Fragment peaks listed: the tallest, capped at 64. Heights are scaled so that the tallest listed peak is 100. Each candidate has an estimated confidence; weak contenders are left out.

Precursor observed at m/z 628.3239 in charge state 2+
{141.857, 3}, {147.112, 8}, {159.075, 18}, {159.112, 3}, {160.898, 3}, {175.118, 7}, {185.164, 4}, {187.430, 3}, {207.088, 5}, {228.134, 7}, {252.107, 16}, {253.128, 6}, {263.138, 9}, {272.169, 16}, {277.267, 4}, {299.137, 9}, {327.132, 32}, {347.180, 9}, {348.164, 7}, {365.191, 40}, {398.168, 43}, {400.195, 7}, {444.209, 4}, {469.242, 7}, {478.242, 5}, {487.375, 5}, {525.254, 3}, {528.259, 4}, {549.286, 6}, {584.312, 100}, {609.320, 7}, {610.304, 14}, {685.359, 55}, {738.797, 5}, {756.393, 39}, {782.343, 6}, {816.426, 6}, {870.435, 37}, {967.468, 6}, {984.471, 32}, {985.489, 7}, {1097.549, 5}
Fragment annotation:
175.118 y1+ +R
272.169 y2+ +P
584.312 y5+ +PNT
685.359 y6+ +T
756.393 y7+ +A
870.435 y8+ +N
1097.549 y10+ +LN
549.286 y10++
159.075 b2+ +SA
984.471 b10+
469.242 y4-H2O+
228.134 int(LN)
Rank 1: SALNNATPNTPR
Posterior probability: 99%
PTMs: none | Molecular formula: C51H86N18O19 | Precursor error: +1.3 ppm | Bonds covered: 7 of 11 | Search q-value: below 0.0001 | From protein: Myocardin-related transcription factor B (MRTFB, Q9ULH7) | Position in protein: 361-372 | Taxon: Homo sapiens | Neutral mass: 1254.633 Da | Termini: one end was not made by the enzyme | Residues the ladder does not order: S1-A2, L3-N4, P8-T10

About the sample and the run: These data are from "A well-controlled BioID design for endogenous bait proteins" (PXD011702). The sample under study is from Homo sapiens. Sample details: strain: HCT116; material: cells; treatment: doxorubicin and biotin; dose: doxorubicin 1 µM; biotin 50 µM; time: 24 h; medium: McCoy's 5A with dialyzed FBS; extract: streptavidin enrichment of biotinylated proteins. Digest: trypsin. MS/MS acquired on Q Exactive. These are deconvoluted peaks, so an ion of higher charge, the precursor included, can appear at its 1+ m/z.